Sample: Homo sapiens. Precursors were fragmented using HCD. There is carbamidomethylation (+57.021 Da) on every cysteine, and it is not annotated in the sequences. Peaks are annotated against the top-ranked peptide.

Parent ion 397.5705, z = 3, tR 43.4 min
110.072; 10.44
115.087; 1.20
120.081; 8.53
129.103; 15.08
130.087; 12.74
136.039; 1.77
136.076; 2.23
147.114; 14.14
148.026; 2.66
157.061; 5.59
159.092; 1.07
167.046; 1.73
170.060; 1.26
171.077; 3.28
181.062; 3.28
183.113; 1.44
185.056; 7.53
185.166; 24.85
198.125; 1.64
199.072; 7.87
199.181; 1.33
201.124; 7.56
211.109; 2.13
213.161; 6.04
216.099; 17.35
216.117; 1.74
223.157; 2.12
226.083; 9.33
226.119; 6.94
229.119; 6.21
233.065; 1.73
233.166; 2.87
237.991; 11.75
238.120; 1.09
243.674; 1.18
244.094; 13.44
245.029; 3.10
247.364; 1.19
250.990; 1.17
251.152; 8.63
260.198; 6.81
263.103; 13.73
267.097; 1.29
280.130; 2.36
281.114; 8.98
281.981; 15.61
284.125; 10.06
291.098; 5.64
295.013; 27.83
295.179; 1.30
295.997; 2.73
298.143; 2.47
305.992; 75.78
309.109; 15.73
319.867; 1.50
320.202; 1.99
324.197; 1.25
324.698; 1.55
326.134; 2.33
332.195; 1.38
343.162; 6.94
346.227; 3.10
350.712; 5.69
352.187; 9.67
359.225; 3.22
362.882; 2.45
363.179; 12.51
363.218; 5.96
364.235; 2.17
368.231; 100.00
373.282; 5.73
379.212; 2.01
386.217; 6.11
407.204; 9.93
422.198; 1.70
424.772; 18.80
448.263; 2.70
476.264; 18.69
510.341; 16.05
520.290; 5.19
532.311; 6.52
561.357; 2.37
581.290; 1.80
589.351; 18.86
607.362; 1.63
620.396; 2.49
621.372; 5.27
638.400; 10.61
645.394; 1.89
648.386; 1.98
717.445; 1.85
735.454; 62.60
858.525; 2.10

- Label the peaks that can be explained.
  {"y1": 147.114, "y2": 260.198, "y3": 373.282, "y4": 510.341, "y5": 638.400, "y6": 735.454, "y6^2": 368.231, "y7^2": 424.772, "b2": 244.094, "b3": 343.162, "y1-H2O": 129.103, "y1-NH3": 130.087, "y5-NH3": 621.372, "b2-H2O": 226.083, "b3-NH3": 326.134, "a2": 216.099, "int(PQH)": 363.179, "int(HLL)": 364.235, "int(QHL)": 379.212, "int(IPQH)": 476.264, "int(PQHLL)": 589.351, "H immonium": 110.072}

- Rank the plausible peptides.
  NEVIPQHLLK 0.99

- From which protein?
  E3 ubiquitin-protein ligase SMURF2 (SMURF2, Q9HAU4), residues 606 to 615.

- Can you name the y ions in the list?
  y1, y2, y3, y4, y5, y6 and y7.